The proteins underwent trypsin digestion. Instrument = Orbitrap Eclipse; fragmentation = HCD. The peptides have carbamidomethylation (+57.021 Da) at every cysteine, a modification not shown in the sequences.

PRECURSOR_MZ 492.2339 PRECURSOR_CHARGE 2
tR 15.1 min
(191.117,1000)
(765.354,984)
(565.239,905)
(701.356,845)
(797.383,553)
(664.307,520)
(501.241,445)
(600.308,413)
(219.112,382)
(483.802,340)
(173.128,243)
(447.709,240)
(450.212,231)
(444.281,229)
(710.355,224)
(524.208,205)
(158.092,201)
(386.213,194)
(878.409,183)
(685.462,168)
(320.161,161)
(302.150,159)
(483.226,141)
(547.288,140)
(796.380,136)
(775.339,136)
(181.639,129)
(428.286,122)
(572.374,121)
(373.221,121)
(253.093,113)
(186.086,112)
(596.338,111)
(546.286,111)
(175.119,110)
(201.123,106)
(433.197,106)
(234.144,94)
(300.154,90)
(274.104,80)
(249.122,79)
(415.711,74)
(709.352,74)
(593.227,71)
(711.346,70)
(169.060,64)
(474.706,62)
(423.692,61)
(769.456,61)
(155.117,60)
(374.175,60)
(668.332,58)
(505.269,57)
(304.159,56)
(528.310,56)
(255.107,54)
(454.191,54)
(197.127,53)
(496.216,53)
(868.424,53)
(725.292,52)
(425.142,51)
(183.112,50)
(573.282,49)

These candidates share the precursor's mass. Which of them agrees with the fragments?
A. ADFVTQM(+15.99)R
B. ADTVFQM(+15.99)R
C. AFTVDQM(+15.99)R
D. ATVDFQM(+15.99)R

Result: C, AFTVDQM(+15.99)R. Compare the matched b and y ions: 3 for A, 3 for B, 7 for C and 2 for D.

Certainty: 99%
Peak identities:
| m/z | ion |
|---|---|
| 175.119 | y_1 |
| 450.212 | y_3 |
| 565.239 | y_4 |
| 664.307 | y_5 |
| 765.354 | y_6 |
| 219.112 | b_2 |
| 320.161 | b_3 |
| 158.092 | y_1-NH3 |
| 386.213 | y_3-CH4SO |
| 501.241 | y_4-CH4SO |
| 600.308 | y_5-CH4SO |
| 701.356 | y_6-CH4SO |
| 374.175 | y_6-H2O++ |
| 447.709 | y_7-H2O++ |
| 302.150 | b_3-H2O |
| 191.117 | a_2 |
| 483.226 | prec-H2O++ |
| 173.128 | int. TV-CO |
| 183.112 | int. TV-H2O |
| 201.123 | int. TV |
| 249.122 | int. FT |